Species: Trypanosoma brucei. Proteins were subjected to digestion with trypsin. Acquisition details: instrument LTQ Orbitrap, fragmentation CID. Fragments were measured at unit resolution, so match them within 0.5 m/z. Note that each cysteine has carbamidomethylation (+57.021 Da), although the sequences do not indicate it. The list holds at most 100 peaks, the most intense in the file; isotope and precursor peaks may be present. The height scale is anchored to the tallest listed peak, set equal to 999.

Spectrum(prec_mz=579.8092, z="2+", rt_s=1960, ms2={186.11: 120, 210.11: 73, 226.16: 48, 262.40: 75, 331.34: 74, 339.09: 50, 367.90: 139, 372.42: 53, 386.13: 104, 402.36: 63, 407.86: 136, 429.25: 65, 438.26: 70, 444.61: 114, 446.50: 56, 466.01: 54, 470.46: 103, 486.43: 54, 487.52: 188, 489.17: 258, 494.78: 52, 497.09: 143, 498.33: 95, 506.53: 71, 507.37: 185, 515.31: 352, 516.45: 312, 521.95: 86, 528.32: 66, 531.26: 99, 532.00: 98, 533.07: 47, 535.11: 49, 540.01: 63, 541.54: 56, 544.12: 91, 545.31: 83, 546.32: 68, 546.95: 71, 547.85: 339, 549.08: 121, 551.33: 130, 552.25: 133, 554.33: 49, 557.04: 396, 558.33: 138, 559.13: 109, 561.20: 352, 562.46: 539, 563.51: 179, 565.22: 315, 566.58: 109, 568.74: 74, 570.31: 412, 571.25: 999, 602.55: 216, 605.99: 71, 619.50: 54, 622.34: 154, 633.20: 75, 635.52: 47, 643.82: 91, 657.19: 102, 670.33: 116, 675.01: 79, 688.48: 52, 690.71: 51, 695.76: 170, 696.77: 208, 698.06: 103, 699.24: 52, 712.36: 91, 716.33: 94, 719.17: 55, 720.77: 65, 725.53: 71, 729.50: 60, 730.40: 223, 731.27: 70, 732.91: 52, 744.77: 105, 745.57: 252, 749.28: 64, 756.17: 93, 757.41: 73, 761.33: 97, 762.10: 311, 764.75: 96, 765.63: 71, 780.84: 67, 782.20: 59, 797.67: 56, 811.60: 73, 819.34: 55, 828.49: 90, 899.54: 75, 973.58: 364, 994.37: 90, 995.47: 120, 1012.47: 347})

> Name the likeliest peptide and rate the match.
1. GQNEQISAAIK: 0.99

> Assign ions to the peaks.
571.25,precursor-H2O²⁺
557.04,b5
973.58,y9
1012.47,b10
489.17,y5
730.40,y7
602.55,y6
487.52,y9²⁺
551.33,y10²⁺
186.11,b2
995.47,b10-NH3
670.33,b6
712.36,y7-H2O
828.49,b8
994.37,b10-H2O
899.54,b9
331.34,y3
731.27,y7 13C
429.25,b4
402.36,y4

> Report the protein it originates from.
NTF2 domain-containing protein (Tb10.70.5500, Q38C20), residues 527 to 537.